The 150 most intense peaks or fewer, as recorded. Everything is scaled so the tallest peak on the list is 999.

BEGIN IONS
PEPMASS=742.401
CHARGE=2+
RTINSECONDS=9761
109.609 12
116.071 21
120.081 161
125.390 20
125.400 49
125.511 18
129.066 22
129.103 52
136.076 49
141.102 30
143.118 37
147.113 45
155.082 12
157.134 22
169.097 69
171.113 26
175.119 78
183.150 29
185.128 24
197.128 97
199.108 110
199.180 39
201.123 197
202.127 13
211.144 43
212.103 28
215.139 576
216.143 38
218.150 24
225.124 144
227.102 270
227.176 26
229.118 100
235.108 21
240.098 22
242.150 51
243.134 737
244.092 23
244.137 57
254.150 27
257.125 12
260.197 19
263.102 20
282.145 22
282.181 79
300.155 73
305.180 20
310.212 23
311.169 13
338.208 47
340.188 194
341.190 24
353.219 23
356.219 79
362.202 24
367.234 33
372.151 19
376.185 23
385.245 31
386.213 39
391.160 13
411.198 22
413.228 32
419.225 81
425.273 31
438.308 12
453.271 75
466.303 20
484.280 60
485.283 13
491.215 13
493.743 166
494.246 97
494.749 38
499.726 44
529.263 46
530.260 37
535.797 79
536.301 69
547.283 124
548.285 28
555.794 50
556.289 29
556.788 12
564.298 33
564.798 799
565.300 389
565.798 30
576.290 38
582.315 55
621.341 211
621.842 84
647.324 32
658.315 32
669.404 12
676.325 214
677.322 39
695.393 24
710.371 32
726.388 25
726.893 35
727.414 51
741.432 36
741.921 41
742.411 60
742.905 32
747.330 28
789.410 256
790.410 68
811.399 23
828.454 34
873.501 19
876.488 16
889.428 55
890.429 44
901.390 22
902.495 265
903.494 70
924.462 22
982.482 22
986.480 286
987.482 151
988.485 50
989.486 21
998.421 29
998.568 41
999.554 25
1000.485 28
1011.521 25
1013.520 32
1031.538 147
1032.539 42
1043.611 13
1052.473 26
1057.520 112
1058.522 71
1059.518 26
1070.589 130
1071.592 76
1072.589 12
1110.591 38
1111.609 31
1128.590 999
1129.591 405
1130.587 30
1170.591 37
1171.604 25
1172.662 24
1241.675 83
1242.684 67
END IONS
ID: EILPELLEQGGSAK
Estimated confidence: 99%
Chemical formula: C65H110N16O23 | Theoretical neutral mass: 1482.7930 Da | Matched intensity: 67% | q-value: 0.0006 | Neutral mass: 1482.787 Da
Labelled peaks: 147.113 y1 | 218.150 y2 | 305.180 y3 | 362.202 y4 | 419.225 y5 | 547.283 y6 | 676.325 y7 | 789.410 y8 | 902.495 y9 | 1031.538 y10 | 1128.590 y11 | 564.798 y11^2 | 1241.675 y12 | 621.341 y12^2 | 243.134 b2 | 356.219 b3 | 453.271 b4 | 582.315 b5 | 695.393 b6 | 129.103 y1-H2O | 201.123 y2-NH3 | 530.260 y6-NH3 | 658.315 y7-H2O | 1013.520 y10-H2O | 555.794 y11-H2O^2 | 225.124 b2-H2O | 338.208 b3-H2O | 564.298 b5-H2O | 215.139 a2 | 425.273 a4 | 742.411 precursor^2 | 183.150 internal LP-CO | 199.108 internal PE-CO | 199.180 internal IL-CO | 211.144 internal LP | 227.102 internal PE | 227.176 internal IL | 340.188 internal LPE | 372.151 internal EQGG | 484.280 internal LLEQ | 710.371 internal PELLEQ | 202.127 y2-NH3 isotope | 216.143 a2 isotope | 244.137 b2 isotope | 341.190 internal LPE isotope | 485.283 internal LLEQ isotope | 548.285 y6 isotope | 556.289 y11-H2O^2 isotope | 556.788 y11-H2O^2 2nd isotope | 565.300 y11^2 isotope | 565.798 y11^2 2nd isotope | 621.842 y12^2 isotope | 677.322 y7 isotope | 742.905 precursor^2 isotope | 790.410 y8 isotope | 903.494 y9 isotope | 1032.539 y10 isotope | 1129.591 y11 isotope | 1130.587 y11 2nd isotope | 1242.684 y12 isotope

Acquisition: Enzymatic digestion was performed using trypsin. Instrument: Q Exactive, HCD.